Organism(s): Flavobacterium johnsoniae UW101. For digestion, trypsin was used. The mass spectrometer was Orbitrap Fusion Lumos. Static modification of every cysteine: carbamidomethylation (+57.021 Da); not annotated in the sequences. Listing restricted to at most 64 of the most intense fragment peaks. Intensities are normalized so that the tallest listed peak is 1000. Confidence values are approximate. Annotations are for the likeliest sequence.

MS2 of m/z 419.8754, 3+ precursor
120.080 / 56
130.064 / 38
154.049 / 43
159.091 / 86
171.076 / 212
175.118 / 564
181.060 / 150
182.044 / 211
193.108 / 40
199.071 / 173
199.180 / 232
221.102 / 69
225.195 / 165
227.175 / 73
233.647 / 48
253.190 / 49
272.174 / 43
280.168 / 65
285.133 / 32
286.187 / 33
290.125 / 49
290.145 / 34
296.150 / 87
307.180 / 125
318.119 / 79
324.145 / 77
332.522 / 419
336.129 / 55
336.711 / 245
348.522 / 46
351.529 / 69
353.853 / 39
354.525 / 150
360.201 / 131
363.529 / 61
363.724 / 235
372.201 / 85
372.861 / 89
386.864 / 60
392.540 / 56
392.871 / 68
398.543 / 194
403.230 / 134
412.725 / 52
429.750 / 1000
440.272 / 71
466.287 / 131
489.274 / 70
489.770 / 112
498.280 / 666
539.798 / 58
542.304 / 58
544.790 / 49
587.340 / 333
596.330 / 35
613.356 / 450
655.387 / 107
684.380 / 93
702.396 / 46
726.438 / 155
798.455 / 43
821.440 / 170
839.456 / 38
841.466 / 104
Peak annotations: 429.750 y6++ | 498.280 y7++ | 175.118 y1 | 332.522 y7+++ | 336.711 y5++ | 398.543 precursor-CH4SO+++ | 199.071 b2-CH4SO | 403.230 y3 | 489.770 y7-NH3++ | 655.387 y5-NH3 | 841.466 y6-NH3 | 159.091 imm(W) | 489.274 y7-H2O++ | 280.168 y4++ | 542.304 y4-NH3 | 336.129 b3-CH4SO | 290.145 y2
Top candidate: DM(ox)HWLRIDR, probability 99%
Elemental formula: C54H84N18O15S | Precursor mass error: -3.2 ppm | Intensity explained: 46% | Backbone bonds with an ion: 7 of 8 | Source protein: 4Fe-4S ferredoxin, iron-sulfur binding domain protein (Fjoh_1635, A5FJF2) | Residues: 792-800 | Measured neutral mass: 1256.604 Da